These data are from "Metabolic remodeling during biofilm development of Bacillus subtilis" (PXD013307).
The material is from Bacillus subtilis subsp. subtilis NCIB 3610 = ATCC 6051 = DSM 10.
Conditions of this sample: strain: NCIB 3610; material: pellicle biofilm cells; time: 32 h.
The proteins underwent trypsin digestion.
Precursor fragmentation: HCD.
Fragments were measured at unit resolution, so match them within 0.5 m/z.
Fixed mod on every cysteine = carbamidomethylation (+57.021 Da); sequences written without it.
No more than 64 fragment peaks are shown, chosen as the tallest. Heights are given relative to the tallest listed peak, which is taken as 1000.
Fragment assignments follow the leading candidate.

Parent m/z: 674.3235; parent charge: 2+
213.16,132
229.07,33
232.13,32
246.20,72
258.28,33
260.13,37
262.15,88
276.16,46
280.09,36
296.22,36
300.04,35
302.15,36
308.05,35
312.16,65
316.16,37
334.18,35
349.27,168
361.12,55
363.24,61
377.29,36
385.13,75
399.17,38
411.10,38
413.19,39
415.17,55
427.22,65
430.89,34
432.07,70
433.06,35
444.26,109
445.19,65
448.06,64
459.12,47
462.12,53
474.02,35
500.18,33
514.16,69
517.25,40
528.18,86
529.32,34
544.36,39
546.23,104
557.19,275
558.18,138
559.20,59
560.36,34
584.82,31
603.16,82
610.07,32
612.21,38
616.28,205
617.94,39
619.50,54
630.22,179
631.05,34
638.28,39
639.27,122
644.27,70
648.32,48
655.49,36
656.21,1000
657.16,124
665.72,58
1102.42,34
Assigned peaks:
y2 +VK 246.20
y3 +D 361.12
y6 +SEA 648.32
b4 459.12
b10 1102.42
y2-NH3 229.07
y4-NH3 415.17
y6-H2O 630.22
b2-NH3 213.16
a3 316.16
y6-H2O M+1 631.05
Peptide candidates: {"DNNDIKSEADVK": "90%"}
Modified residues: none
Molecular formula: C54H90N16O24
Calculated mass: 1346.6314 Da
Error: +0.8 ppm
Bond coverage: 4 of 11
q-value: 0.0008
Protein's organism: Bacillus subtilis
Observed mass: 1346.632 Da
Residues the ladder does not order: D1-D4, I5-K6, S7-A9, V11-K12